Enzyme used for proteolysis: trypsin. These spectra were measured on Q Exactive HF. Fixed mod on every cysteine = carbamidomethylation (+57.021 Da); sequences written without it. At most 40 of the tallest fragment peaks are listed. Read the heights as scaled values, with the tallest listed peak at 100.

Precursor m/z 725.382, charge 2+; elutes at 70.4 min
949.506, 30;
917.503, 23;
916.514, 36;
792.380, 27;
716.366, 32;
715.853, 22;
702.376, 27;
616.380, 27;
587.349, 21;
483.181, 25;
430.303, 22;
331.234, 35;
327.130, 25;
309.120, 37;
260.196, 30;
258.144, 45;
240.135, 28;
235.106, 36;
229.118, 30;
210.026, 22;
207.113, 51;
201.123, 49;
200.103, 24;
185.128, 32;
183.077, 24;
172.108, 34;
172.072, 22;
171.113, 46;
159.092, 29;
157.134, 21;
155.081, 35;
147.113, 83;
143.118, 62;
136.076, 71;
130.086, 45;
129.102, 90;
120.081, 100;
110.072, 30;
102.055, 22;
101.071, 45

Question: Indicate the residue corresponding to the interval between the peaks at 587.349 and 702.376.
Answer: Measured gap 115.027 versus residue mass 115.027: a match to aspartate (D).

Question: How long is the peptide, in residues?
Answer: It has 13 residues.

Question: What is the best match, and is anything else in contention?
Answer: GLSFETLDAIQQK (99%)

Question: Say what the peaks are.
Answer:
immonium F: 120.08
y(1)-H2O: 129.10
y(1): 147.11
a(2): 143.12
b(2): 171.11
y(1)-NH3: 130.09
b(3): 258.14
immonium Q: 101.07
y(8): 916.51
b(3)-H2O: 240.14
y(6): 702.38
immonium E: 102.06
y(5): 587.35

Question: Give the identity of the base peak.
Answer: At m/z 120.081: immonium F, corresponding to the immonium ion of phenylalanine.

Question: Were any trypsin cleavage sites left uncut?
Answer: No, none.

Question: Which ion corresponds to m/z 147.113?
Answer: m/z: 147.113 | Ion: y(1) | Description: the last residue (K), charge 1+

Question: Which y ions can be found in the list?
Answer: y1, y5, y6 and y8.